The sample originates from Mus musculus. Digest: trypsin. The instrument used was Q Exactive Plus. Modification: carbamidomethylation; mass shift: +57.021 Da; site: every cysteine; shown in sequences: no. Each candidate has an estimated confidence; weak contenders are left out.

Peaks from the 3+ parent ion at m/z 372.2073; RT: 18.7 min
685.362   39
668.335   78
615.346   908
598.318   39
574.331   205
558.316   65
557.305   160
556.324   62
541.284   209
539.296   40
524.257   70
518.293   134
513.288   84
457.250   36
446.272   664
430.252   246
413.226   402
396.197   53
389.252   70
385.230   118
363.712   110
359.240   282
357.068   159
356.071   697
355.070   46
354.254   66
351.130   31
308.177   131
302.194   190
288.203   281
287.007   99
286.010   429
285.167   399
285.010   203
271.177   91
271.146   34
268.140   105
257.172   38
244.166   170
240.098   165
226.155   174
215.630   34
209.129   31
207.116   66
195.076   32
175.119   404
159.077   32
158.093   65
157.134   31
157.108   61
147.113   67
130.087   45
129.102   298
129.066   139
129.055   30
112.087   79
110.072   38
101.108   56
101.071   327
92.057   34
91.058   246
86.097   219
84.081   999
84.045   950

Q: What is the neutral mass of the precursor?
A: Applying (m/z − 1.00728) × 3 yields 1113.600 Da.

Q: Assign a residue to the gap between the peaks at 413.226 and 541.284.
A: The observed gap, 128.058, agrees with the residue mass of glutamine (Q), 128.059.

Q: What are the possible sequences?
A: RQQQQSALR (very strong)

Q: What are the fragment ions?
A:
mz,ion
175.12,y1
288.20,y2
359.24,y3
446.27,y4
574.33,y5
285.17,b2
413.23,b3
207.12,b3++
541.28,b4
271.15,b4++
157.11,y1-H2O
158.09,y1-NH3
271.18,y2-NH3
556.32,y5-H2O
557.31,y5-NH3
685.36,y6-NH3
268.14,b2-NH3
396.20,b3-NH3
524.26,b4-NH3
257.17,a2
385.23,a3
513.29,a4
84.05,imm Q-NH3
86.10,imm L/I
101.07,imm Q
112.09,imm R-NH3

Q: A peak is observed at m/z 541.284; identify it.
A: m/z 541.284: b4, the first 4 residues (RQQQ), charge 1+.

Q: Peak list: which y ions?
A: y1, y2, y3, y4 and y5.